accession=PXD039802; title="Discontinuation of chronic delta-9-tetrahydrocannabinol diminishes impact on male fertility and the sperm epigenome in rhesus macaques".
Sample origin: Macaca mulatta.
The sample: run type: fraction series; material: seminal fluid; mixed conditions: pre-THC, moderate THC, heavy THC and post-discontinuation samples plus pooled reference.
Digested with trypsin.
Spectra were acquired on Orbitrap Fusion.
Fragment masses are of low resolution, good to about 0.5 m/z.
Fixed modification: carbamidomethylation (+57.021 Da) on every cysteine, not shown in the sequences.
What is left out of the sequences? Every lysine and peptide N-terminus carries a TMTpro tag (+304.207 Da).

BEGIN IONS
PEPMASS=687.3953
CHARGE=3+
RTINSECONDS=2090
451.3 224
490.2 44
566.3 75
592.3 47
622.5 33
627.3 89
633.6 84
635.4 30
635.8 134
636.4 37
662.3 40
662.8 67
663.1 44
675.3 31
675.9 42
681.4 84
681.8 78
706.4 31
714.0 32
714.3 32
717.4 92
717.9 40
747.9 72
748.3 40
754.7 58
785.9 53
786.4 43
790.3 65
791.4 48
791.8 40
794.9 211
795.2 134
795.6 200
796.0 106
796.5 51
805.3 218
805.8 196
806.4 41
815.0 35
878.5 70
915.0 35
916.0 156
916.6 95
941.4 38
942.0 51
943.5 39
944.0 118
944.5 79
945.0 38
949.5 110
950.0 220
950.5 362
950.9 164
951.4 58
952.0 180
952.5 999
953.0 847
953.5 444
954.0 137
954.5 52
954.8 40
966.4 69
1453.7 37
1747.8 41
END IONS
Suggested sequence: GQHYSGQKDK
Assignment confidence: very likely
Other possibilities: -
Modifications: only the fixed ones | Formula: C72[13C]21H149N19[15N]6O26 | Precursor mass error: +0.4 ppm | Backbone bonds with an ion: 6 of 9 | Order taken from the database: G1-Q2, G6-K8
Labelled peaks: 451.3 is y1, 805.3 is b9 2+, 635.8 is y6 2+, 916.6 is b6-H2O, 717.4 is y7 2+, 627.3 is b3, 681.4 is precursor-H2O 3+, 566.3 is y2, 747.9 is b8 2+, 790.3 is b4, 785.9 is y8 2+, 592.3 is y5 2+, 490.2 is b2